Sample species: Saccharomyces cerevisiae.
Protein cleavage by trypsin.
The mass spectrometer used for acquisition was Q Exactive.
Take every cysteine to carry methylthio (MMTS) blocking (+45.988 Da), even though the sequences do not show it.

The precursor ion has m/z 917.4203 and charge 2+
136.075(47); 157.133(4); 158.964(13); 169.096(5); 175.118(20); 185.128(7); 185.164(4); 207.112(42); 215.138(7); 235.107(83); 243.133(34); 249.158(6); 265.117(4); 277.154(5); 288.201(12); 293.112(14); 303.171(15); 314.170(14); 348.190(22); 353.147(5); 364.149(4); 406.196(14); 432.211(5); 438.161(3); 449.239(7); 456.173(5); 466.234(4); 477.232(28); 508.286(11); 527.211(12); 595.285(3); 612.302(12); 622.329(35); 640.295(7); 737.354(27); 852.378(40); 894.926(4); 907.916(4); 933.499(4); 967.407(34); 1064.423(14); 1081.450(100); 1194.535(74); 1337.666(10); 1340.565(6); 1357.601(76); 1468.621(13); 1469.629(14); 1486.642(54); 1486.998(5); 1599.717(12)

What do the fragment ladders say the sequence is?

The 2+ precursor ion, m/z 917.4203, has neutral mass 1832.826 Da.

y ladder from the C-terminus, baseline water + proton = 19.018:
y1 175.118: +156.100 = R
y2 288.201: +113.083 = L/I
y4 508.286: +220.085 = a mass that would fit G + Y
y5 622.329: +114.043 = N
y6 737.354: +115.025 = D
y7 852.378: +115.024 = D
y8 967.407: +115.029 = D
y9 1081.450: +114.043 = N
y10 1194.535: +113.085 = L/I
y11 1357.601: +163.066 = Y
y12 1486.642: +129.041 = E
y13 1599.717: +113.075 = L/I
From the last y ion to the intact peptide (MH+): 234.12 = a mass that would fit A + Y, or F + S, or H + P

Beginning at a proton (1.007), read the b ions from the N-terminus:
b2 235.107: +234.100 = a mass that would fit A + Y, or F + S, or H + P
b3 348.190: +113.083 = L/I
b4 477.232: +129.042 = E
b5 640.295: +163.063 = Y

From these steps alone: <234.100>LEYLNDDDN<220.085>LR. L is written for L/I.

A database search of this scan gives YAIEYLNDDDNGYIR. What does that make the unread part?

YA accounts for the 234.100 gap (calc. 234.100).
GY accounts for the 220.085 gap (calc. 220.085).
The peptide's calculated mass is 1832.822 Da.

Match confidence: 0.99
Matched peaks: 136.075: Imm-Y; 157.133: int(AI-CO); 175.118: y1; 185.128: int(AI); 207.112: a2; 215.138: int(IE-CO); 235.107: b2; 243.133: int(IE); 249.158: int(YL-CO); 265.117: int(EY-CO); 277.154: int(YL); 288.201: y2; 293.112: int(EY); 314.170: int(AIE); 348.190: b3; 406.196: int(IEY); 449.239: a4; 477.232: b4; 508.286: y4; 612.302: a5; 622.329: y5; 640.295: b5; 737.354: y6; 852.378: y7; 967.407: y8; 1064.423: y9-NH3; 1081.450: y9; 1194.535: y10; 1340.565: y11-NH3; 1357.601: y11; 1468.621: y12-H2O; 1469.629: y12-H2O isotope; 1486.642: y12; 1599.717: y13